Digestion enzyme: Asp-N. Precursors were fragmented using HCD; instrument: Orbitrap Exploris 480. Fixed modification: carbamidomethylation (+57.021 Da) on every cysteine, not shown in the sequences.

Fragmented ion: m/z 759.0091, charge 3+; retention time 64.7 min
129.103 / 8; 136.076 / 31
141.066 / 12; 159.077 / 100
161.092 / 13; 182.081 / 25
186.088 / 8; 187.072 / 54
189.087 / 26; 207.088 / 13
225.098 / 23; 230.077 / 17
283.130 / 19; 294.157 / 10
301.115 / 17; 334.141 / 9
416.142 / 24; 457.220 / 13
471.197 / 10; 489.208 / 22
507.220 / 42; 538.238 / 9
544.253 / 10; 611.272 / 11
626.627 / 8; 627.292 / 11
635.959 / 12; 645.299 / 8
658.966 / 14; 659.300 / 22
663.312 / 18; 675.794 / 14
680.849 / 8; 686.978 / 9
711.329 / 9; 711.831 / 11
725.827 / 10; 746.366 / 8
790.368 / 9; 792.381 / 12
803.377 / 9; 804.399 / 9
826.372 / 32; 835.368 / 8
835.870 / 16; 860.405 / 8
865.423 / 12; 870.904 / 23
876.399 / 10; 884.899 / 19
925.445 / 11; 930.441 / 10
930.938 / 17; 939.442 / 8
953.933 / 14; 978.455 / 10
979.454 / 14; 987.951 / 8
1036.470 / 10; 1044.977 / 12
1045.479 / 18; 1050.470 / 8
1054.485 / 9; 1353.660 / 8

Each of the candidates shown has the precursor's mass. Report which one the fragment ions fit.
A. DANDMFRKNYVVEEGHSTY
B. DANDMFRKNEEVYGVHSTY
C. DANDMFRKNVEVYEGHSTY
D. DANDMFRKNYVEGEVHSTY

DANDMFRKNEEVYGVHSTY, listed as B.

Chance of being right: 99%
Peak annotations: 136.076 -> immonium Y | 159.077 -> a2 | 161.092 -> int(ST-CO) | 182.081 -> y1 | 186.088 -> int(AN) | 187.072 -> b2 | 189.087 -> int(ST) | 207.088 -> int(HS-H2O) | 225.098 -> int(HS) | 230.077 -> int(ND) | 283.130 -> y2 | 294.157 -> int(GVH) | 301.115 -> b3 | 416.142 -> b4 | 457.220 -> int(YGVH) | 489.208 -> y4-H2O | 507.220 -> y4 | 538.238 -> b9-NH3(2+) | 611.272 -> b10(2+) | 645.299 -> y6-H2O | 663.312 -> y6 | 675.794 -> b11(2+) | 826.372 -> y7 | 835.368 -> b14(2+) | 835.870 -> b14(2+) 13C | 876.399 -> b15-NH3(2+) | 884.899 -> b15(2+) | 925.445 -> y8 | 930.441 -> y15(2+) | 930.938 -> y15(2+) 13C | 978.455 -> b8 | 987.951 -> y16(2+) | 1036.470 -> y9-H2O | 1044.977 -> y17(2+) | 1045.479 -> y17(2+) 13C | 1054.485 -> y9